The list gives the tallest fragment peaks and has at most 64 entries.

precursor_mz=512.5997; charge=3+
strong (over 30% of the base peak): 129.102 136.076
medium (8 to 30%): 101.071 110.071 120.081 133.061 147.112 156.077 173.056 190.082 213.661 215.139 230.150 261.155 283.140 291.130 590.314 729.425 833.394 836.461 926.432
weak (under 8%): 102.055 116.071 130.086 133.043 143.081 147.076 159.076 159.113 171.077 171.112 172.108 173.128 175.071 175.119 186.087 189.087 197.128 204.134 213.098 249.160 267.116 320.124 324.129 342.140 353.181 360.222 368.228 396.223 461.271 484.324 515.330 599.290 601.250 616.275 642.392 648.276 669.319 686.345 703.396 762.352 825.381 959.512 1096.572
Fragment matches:
147.11	y1
204.13	y2
261.16	y3
360.22	y4
461.27	y5
590.31	y6
703.40	y7
959.51	y10
1096.57	y11
762.35	b6
833.39	b7
129.10	y1-H2O
130.09	y1-NH3
249.16	a2
101.07	imm(Q)
102.06	imm(E)
110.07	imm(H)
136.08	imm(Y)
Ranking:
  YLYHGQALETVGGK (prob. 99%)
Mods: none | Calculated mass: 1534.7780 Da | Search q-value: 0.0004 | Protein match: Transforming growth factor-beta-induced protein ig-h3 (tgfbi.L, Q5PQ61) | Position in protein: 443-456 | Organism: Xenopus laevis | Observed mass: 1534.777 Da | Order taken from the database: Y1-Y3, G5-Q6

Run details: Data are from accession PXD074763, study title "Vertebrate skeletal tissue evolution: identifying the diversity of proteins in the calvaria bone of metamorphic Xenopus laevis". Origin (species): Xenopus laevis. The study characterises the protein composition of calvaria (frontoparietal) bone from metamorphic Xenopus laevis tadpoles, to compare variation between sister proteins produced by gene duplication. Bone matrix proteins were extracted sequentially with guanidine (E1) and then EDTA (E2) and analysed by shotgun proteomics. The protease here was trypsin. Instrument | Q Exactive HF-X. The peak lists were processed by MaxQuant, which moves fragments of known charge to their 1+ m/z.